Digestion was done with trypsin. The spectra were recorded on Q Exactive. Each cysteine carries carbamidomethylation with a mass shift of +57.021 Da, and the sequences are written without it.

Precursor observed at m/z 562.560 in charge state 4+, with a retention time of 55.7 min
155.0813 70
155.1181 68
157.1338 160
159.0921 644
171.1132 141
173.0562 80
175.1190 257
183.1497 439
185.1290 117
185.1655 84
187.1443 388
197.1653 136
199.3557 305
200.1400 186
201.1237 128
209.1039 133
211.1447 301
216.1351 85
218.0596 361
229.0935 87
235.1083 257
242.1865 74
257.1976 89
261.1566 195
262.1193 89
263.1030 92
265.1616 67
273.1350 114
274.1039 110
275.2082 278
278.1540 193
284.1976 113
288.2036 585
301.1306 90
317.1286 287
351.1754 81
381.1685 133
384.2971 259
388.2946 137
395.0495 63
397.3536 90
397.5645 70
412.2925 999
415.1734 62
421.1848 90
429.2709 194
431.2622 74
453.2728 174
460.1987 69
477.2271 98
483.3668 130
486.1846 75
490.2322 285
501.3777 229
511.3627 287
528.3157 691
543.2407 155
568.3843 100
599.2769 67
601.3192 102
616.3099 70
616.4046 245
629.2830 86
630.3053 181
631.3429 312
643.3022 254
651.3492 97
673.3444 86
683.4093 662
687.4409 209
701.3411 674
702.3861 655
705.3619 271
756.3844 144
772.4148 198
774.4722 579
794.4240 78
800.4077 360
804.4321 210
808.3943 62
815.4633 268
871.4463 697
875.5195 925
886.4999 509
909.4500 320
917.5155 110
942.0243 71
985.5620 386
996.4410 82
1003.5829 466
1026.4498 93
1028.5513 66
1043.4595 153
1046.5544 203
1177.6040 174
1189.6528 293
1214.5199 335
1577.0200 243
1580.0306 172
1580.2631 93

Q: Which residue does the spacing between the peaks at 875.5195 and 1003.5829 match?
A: For a gap of 128.0634, the match is glutamine (Q), with residue mass 128.0586.

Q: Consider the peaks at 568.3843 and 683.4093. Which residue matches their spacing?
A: That is a gap of 115.0250, so it matches aspartate (D) (residue mass 115.0269).

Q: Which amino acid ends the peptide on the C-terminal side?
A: K, lysine.

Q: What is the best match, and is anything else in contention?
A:
1. KVALVGDFNNWQTSADLLKK, 0.99

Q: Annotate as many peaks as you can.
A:
m/z 275.2082: y2 +KK
m/z 388.2946: y3 +L
m/z 501.3777: y4 +L
m/z 616.4046: y5 +D
m/z 687.4409: y6 +A
m/z 774.4722: y7 +S
m/z 875.5195: y8 +T
m/z 1003.5829: y9 +Q
m/z 1189.6528: y10 +W
m/z 412.2925: b4
m/z 511.3627: b5 +V
m/z 568.3843: b6 +G
m/z 683.4093: b7 +D
m/z 257.1976: y2-H2O
m/z 483.3668: y4-H2O
m/z 985.5620: y9-H2O
m/z 211.1447: b2-NH3
m/z 384.2971: a4
m/z 274.1039: int. SAD
m/z 284.1976: int. VAL
m/z 415.1734: int. NNW
m/z 159.0921: immonium W
Likely also present: CGVPLIEIVSKPDMK [z=3] - b2 218.0596, y2 278.1540, b3 317.1286, y4 490.2322, y6 705.3619, y7 804.4321, y8 917.5155, y9 1046.5544